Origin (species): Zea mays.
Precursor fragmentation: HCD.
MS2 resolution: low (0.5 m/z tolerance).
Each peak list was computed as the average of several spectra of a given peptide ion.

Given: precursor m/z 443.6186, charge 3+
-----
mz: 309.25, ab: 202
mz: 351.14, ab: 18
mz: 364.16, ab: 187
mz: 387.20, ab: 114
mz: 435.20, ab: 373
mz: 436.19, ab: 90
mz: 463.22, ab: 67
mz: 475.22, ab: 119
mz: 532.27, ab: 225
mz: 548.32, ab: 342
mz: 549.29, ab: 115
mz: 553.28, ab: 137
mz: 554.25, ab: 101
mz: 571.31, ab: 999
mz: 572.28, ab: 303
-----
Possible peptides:
#1 LLHALPLPSVLR, 0.90
PTMs: none; Elemental formula: C63H109N17O14; Explained intensity: 78%; Cleavages seen: 5 of 11
Annotated peaks: 571.31 [y5] | 435.20 [b4] | 548.32 [b5] | 572.28 [y5 isotope] | 364.16 [b3] | 553.28 [y5-H2O] | 549.29 [b5 isotope] | 387.20 [y3] | 436.19 [b4 isotope]